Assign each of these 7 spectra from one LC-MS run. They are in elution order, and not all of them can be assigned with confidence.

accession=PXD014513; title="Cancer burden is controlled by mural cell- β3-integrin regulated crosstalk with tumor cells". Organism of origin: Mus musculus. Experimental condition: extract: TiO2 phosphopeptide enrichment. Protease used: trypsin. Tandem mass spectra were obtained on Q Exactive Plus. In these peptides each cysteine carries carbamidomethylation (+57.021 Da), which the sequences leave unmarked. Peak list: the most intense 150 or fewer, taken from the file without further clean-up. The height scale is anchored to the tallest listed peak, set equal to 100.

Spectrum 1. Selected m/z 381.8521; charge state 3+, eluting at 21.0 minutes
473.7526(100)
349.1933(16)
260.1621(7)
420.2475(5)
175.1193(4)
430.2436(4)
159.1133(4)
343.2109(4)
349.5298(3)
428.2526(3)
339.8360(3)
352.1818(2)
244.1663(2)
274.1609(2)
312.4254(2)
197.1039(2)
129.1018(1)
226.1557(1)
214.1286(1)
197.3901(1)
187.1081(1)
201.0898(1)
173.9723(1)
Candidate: VGRPHS[Phospho]SPAR
Confidence: likely
Other possibilities: VGRPHSS[Phospho]PAR (long shot)
Taxon: Mus musculus
Precursor neutral mass: 1142.534 Da
Annotation for the leading candidate: 473.7526: y9-H3PO4++, 349.1933: prec-H3PO4+++, 175.1193: y1+, 430.2436: y4+, 343.2109: y3+, 349.5298: prec-H3PO4+++ isotope, 352.1818: b7-H3PO4++, 274.1609: b5++, 129.1018: a2+, 214.1286: int(GR)

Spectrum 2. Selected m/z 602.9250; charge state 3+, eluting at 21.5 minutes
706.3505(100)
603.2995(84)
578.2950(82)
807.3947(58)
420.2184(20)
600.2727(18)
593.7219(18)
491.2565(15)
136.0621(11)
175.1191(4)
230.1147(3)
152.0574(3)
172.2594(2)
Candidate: SRTGS[Phospho]ESSQTGASATSGR
Confidence: long shot
Other possibilities: S[Phospho]RTGSESSQTGASATSGR (long shot); SRT[Phospho]GSESSQTGASATSGR (long shot); SRTGSES[Phospho]SQTGASATSGR (long shot)
Taxon: Mus musculus
Precursor neutral mass: 1805.753 Da
Annotation for the leading candidate: 706.3505: y8+, 578.2950: y6+, 807.3947: y9+, 420.2184: y4+, 600.2727: b6-H3PO4+, 491.2565: y5+, 175.1191: y1+, 230.1147: int(QT)

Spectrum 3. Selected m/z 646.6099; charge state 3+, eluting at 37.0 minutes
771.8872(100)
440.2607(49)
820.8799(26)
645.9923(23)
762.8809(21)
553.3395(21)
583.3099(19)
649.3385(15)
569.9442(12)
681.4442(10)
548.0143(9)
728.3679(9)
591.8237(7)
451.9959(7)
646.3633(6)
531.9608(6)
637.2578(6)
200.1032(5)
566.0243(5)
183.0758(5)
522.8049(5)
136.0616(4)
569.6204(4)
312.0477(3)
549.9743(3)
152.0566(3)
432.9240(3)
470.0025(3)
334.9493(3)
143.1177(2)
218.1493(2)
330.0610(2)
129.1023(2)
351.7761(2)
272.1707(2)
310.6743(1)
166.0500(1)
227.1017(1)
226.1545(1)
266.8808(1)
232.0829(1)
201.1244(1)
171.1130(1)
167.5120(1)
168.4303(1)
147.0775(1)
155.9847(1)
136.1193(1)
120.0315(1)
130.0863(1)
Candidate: AQS[Phospho]GTDSS[Phospho]PEHKIPAPR
Confidence: long shot
Other possibilities: AQSGT[Phospho]DSS[Phospho]PEHKIPAPR (long shot); AQSGTDS[Phospho]S[Phospho]PEHKIPAPR (long shot); AQS[Phospho]GTDS[Phospho]SPEHKIPAPR (long shot)
Precursor neutral mass: 1936.808 Da
Annotation for the leading candidate: 440.2607: y4+, 820.8799: y15-H3PO4++, 553.3395: y5+, 681.4442: y6+, 200.1032: b2+, 183.0758: b2-NH3+, 522.8049: y9++, 272.1707: y2+

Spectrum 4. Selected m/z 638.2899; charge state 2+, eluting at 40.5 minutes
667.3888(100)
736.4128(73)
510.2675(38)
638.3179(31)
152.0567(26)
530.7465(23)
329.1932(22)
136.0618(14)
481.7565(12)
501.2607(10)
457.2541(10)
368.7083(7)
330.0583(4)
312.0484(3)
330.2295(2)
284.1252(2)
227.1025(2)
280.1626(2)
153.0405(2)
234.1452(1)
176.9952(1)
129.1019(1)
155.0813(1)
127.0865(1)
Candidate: ASGPES[Phospho]PLQGPR
Confidence: very likely
Taxon: Mus musculus
Precursor neutral mass: 1274.565 Da
Stretches of unproven order: A1-G3, P4-S6, P7-L8, G10-R12
Annotation: 667.3888: y6+, 736.4128: y7-H3PO4+, 510.2675: y10-H3PO4++, 530.7465: y9++, 329.1932: y3+, 481.7565: y9-H3PO4++, 457.2541: y4+, 368.7083: y7-H3PO4++, 284.1252: int(GPE), 227.1025: int(PE), 155.0813: int(GP), 127.0865: int(GP-CO)

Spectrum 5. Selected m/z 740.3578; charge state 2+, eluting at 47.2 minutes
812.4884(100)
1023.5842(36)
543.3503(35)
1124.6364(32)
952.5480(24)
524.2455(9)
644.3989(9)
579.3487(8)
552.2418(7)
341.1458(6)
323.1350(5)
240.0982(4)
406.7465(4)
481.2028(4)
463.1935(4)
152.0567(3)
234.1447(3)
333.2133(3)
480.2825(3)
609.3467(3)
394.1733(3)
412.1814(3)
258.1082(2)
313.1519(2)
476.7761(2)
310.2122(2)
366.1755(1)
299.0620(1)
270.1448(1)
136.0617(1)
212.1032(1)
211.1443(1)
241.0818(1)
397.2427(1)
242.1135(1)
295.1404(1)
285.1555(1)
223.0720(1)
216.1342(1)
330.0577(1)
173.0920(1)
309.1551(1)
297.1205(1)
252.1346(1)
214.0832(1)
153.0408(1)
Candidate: EQTAS[Phospho]APATPLVSK
Confidence: near certain
Taxon: Mus musculus
Precursor neutral mass: 1478.701 Da
Stretches of unproven order: E1-Q2, T3-A6, P7-A8, P10-L11, S13-K14
Annotation: 812.4884: y8+, 1023.5842: y11-H3PO4+, 543.3503: y5+, 1124.6364: y12-H3PO4+, 952.5480: y10-H3PO4+, 644.3989: y6+, 579.3487: int(PATPLV), 341.1458: b3-H2O+, 240.0982: b2-H2O+, 406.7465: y8++, 234.1447: y2+, 333.2133: y3+, 480.2825: int(PATPL), 412.1814: b4-H2O+, 258.1082: b2+, 476.7761: y10-H3PO4++, 310.2122: int(PLV), 270.1448: int(PAT), 211.1443: int(PL), 241.0818: b2-NH3+, 397.2427: int(PLVS), 216.1342: y2-H2O+, 173.0920: int(TA), 252.1346: int(PAT-H2O)

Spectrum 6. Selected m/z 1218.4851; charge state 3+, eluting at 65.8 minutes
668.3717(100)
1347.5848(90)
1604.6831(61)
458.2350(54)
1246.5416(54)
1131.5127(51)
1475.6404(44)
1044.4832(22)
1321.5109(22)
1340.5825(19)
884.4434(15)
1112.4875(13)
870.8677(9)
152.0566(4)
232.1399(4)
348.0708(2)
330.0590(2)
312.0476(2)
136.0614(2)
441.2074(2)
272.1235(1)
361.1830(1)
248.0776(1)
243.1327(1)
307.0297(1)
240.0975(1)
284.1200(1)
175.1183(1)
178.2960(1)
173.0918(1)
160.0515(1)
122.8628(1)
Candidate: EAALEDRES[Phospho]EEVSDS[Phospho]ELEQTDSCTDPLPEGR
Confidence: toss-up
Other possibilities: EAALEDRES[Phospho]EEVS[Phospho]DSELEQTDSCTDPLPEGR (long shot); EAALEDRESEEVS[Phospho]DS[Phospho]ELEQTDSCTDPLPEGR (long shot)
Taxon: Mus musculus
Precursor neutral mass: 3652.433 Da
Annotation for the leading candidate: 668.3717: y6+, 1347.5848: y12+, 1604.6831: y14+, 458.2350: y4+, 1246.5416: y11+, 1131.5127: y10+, 1475.6404: y13+, 1044.4832: y9+, 1340.5825: b12-H3PO4+, 884.4434: y8+, 1112.4875: b10-H3PO4+, 232.1399: y2+, 441.2074: y4-NH3+, 272.1235: b3+, 361.1830: y3+, 243.1327: int(LE), 175.1183: y1+, 173.0918: a2+

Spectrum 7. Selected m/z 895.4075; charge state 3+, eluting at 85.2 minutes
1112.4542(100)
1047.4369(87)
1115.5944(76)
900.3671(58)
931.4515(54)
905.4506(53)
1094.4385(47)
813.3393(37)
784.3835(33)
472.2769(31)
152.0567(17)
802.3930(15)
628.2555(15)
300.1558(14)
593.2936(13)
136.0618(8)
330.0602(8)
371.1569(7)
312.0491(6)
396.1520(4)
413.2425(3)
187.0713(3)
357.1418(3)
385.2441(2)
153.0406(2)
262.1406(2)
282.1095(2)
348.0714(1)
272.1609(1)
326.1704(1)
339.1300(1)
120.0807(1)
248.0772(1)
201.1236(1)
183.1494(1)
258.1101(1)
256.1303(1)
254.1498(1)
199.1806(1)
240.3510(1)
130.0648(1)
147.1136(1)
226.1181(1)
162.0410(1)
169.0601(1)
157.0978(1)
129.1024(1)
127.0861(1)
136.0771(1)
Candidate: EGLLPASDQEAGGPSDIFSSSS[Phospho]PLDK
Confidence: likely
Other possibilities: EGLLPASDQEAGGPSDIFSSS[Phospho]SPLDK (long shot)
Taxon: Mus musculus
Precursor neutral mass: 2683.201 Da
Annotation for the leading candidate: 1047.4369: y9+, 900.3671: y8+, 813.3393: y7+, 472.2769: y4+, 802.3930: y8-H3PO4+, 628.2555: int(PASDQE), 300.1558: b3+, 371.1569: int(PASD), 413.2425: b4+, 187.0713: b2+, 357.1418: int(GPSD), 385.2441: a4+, 262.1406: y2+, 272.1609: a3+, 326.1704: int(PLD), 120.0807: immonium F, 258.1101: int(EAG), 256.1303: int(PAS), 147.1136: y1+, 169.0601: b2-H2O+, 129.1024: y1-H2O+